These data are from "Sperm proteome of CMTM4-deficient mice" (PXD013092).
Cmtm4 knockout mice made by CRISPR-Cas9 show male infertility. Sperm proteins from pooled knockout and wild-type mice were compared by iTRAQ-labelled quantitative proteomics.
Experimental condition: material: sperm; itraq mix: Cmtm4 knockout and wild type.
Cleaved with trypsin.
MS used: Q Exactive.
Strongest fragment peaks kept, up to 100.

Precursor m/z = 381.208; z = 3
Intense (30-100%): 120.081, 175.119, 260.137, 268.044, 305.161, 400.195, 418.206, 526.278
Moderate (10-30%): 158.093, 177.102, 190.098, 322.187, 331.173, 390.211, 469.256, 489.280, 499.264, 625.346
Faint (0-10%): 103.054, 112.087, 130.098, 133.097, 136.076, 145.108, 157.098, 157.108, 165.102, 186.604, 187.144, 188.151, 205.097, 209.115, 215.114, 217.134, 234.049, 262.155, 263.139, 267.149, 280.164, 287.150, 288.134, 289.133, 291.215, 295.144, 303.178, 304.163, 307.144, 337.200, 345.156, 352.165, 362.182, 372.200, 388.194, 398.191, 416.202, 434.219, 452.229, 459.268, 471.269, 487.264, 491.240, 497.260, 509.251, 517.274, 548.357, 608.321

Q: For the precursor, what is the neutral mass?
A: Computed: 1140.602 Da. Method: (m/z − 1.00728) × 3.

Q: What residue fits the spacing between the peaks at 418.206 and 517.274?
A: Observed 99.068, residue mass 99.068, matched to valine (V).

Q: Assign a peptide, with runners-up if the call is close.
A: (itraq4)-DASVVGFFR (99%)

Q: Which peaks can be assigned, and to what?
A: 112.087 [Imm-R-NH3], 120.081 [Imm-F], 145.108 [tag ion], 157.098 [int(VG)], 157.108 [y1-H2O], 158.093 [y1-NH3], 175.119 [y1], 177.102 [int(GF-CO)], 205.097 [int(GF)], 260.137 [b1], 267.149 [int(FF-CO)], 295.144 [int(FF)], 303.178 [a2], 304.163 [int(VGF)], 305.161 [y2-NH3], 322.187 [y2], 331.173 [b2], 352.165 [int(GFF)], 390.211 [a3], 400.195 [b3-H2O], 418.206 [b3], 452.229 [y3-NH3], 469.256 [y3], 489.280 [a4], 499.264 [b4-H2O], 509.251 [y4-NH3], 517.274 [b4], 526.278 [y4], 608.321 [y5-NH3], 625.346 [y5]

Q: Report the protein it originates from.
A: Protein disulfide-isomerase A3 (Pdia3, P27773), residues 153 to 161.

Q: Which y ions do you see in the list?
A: y1, y2, y3, y4 and y5.

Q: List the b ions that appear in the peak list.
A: b1, b2, b3 and b4.

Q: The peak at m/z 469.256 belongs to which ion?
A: The peak at m/z 469.256 comes from y3, that is, the last 3 residues (FFR), charge 1+.